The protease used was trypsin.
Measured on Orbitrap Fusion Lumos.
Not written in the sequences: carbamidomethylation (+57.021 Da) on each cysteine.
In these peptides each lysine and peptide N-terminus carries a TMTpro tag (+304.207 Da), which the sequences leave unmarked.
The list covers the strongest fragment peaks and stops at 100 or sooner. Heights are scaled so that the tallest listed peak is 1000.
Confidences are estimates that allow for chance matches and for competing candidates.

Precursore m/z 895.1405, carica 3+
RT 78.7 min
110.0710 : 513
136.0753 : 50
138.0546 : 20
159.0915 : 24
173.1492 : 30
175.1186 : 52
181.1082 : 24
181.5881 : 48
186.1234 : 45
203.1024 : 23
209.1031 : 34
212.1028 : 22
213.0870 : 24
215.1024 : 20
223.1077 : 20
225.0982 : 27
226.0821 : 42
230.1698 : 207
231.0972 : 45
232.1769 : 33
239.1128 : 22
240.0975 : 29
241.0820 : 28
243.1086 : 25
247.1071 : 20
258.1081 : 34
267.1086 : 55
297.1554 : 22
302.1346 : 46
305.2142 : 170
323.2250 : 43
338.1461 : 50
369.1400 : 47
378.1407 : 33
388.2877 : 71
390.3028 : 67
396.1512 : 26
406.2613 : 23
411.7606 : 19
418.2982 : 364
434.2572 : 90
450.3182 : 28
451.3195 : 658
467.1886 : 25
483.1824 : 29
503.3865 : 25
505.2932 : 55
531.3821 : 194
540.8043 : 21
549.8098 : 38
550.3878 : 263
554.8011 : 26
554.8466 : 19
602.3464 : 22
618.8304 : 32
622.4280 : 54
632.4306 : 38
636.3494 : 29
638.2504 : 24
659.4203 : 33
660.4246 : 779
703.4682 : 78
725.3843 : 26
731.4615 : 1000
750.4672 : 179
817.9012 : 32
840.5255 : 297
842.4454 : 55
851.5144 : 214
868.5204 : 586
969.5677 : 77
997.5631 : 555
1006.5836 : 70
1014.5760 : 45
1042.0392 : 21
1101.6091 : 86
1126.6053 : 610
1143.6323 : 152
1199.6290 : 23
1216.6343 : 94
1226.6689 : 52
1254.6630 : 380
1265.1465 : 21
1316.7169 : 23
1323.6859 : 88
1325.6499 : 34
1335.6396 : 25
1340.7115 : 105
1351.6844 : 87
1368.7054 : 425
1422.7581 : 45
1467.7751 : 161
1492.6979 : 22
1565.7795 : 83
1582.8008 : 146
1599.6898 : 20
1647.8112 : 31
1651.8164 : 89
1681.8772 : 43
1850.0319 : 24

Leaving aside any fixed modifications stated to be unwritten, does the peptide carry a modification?
None to report.

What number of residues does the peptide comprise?
Residues: 18.

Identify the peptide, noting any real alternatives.
LLEAHEEQNVDSYTEAVK
Estimated confidence: very high
Also possible: none in contention

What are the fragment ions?
110.0710: imm. H
136.0753: imm. Y
181.1082: AH-CO internal
203.1024: TE-CO internal
209.1031: AH internal
213.0870: TE-H2O internal
215.1024: VD internal
231.0972: TE internal
239.1128: HE-CO internal
240.0975: EQ-H2O internal
243.1086: QN internal
258.1081: EQ internal
267.1086: HE internal
302.1346: VDS internal
305.2142: intact tag
338.1461: EAH internal
378.1407: HEE-H2O internal
390.3028: a(1)
396.1512: HEE internal
418.2982: b(1)
451.3195: y(1)
467.1886: EAHE internal
503.3865: a(2)
531.3821: b(2)
550.3878: y(2)
554.8011: b(7)-H2O 2+
618.8304: b(8)-H2O 2+
632.4306: a(3)
660.4246: b(3)
703.4682: a(4)
725.3843: b(10)-H2O 2+
731.4615: b(4)
750.4672: y(4)
840.5255: a(5)
851.5144: y(5)
868.5204: b(5)
969.5677: a(6)
997.5631: b(6)
1014.5760: y(6)
1101.6091: y(7)
1126.6053: b(7)
1216.6343: y(8)
1226.6689: a(8)
1254.6630: b(8)
1340.7115: a(9)
1351.6844: b(9)-NH3
1368.7054: b(9)
1467.7751: b(10)
1565.7795: b(11)-NH3
1582.8008: b(11)
1651.8164: b(12)-H2O